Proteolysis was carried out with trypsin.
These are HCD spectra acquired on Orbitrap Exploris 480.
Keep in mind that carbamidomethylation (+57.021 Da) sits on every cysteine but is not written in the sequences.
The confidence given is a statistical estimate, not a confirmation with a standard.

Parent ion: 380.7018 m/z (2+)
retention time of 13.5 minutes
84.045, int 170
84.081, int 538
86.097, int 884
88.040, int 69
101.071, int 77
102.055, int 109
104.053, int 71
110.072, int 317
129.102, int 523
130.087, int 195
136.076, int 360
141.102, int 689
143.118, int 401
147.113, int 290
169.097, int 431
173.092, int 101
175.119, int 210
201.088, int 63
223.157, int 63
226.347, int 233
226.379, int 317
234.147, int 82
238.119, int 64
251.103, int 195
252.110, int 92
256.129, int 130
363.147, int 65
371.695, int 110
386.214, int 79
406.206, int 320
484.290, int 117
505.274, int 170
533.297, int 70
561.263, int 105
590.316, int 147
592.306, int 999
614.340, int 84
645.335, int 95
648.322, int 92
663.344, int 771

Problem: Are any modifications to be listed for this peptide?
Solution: None to report.

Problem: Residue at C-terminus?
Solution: Arginine, symbol R.

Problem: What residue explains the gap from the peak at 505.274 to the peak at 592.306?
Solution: gap=87.032; residue=serine (S); residue mass=87.032

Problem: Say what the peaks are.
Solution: 141.102 [a2+], 169.097 [b2+], 175.119 [y1+], 238.119 [b3-H2O+], 256.129 [b3+], 371.695 [prec-H2O++], 406.206 [y4+], 505.274 [y5+], 592.306 [y6+], 645.335 [y7-H2O+], 663.344 [y7+]

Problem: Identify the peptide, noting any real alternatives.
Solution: PASVSSGR, 99%

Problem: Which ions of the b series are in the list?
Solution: b2 and b3.